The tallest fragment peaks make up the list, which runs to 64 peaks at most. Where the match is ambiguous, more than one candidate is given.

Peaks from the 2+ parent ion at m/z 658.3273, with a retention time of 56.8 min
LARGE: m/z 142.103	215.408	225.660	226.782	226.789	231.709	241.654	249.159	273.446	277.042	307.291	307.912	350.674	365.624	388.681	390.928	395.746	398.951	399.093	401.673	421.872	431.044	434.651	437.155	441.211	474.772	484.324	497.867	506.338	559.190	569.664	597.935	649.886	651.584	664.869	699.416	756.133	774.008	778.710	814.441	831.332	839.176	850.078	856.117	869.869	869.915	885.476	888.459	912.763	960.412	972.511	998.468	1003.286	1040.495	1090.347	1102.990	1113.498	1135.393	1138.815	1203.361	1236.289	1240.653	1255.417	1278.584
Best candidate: DDLSADSQPVLR - 90%
Elemental formula: C54H90N16O22
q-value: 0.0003
Protein's organism: Chlamydomonas reinhardtii
Order taken from the database: D1-L3, S7-Q8, P9-R12
Matched peaks: 484.324: y4, 699.416: y6, 814.441: y7, 885.476: y8, 972.511: y9

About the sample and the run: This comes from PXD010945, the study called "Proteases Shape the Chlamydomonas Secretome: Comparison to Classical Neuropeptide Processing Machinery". Species of origin: Chlamydomonas reinhardtii. Conditions of this sample: material: soluble secretome of mating gametes; extract: SDS-PAGE gel slice, tryptic digest. For digestion, trypsin was used. MS used: Orbitrap Fusion.